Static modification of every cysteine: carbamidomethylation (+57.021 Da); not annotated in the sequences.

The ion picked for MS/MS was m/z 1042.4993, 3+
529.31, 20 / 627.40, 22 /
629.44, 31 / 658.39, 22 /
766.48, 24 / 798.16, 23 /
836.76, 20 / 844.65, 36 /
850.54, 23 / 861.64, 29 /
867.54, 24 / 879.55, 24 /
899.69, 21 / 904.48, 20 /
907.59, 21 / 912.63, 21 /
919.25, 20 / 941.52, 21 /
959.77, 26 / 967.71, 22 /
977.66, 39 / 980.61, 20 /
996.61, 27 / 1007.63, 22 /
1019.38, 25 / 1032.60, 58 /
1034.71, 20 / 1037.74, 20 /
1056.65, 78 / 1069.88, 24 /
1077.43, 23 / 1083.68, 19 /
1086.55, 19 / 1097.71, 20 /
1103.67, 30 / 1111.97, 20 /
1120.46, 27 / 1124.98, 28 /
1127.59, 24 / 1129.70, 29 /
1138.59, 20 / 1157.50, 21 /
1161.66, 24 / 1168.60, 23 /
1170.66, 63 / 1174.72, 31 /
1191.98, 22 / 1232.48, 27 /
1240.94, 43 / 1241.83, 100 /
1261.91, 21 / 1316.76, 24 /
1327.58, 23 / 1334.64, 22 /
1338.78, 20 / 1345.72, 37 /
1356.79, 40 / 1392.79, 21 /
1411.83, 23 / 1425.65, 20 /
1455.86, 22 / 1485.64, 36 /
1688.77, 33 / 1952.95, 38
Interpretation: NTSGPGMPMNWPQLEEWNPDATQVVAKK
Estimated probability: 90%
Monoisotopic mass: 3124.4746 Da | Error: +0.5 ppm | Protein: Protein kinase C and casein kinase substrate in neurons protein 1 isoform X1 (PACSIN1, A0ABM5G786) | Protein positions: 289-316 | Order not shown by the fragments: N1-T2, S3-M7, P8-W11, P12-E15, A21-K28
Peak identities:
844.65: y8
941.52: y9-H2O
959.77: y9
1056.65: y10
1170.66: y11
1240.94: y21²⁺
1338.78: y12-H2O
1356.79: y12
1455.86: y26²⁺
1485.64: y13
1952.95: y17

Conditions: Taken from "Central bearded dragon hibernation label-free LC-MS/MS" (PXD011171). Species sampled: Pogona vitticeps. The digestion used trypsin. The measurements were made on Orbitrap Fusion Lumos. Fragment tolerance: 0.5 m/z.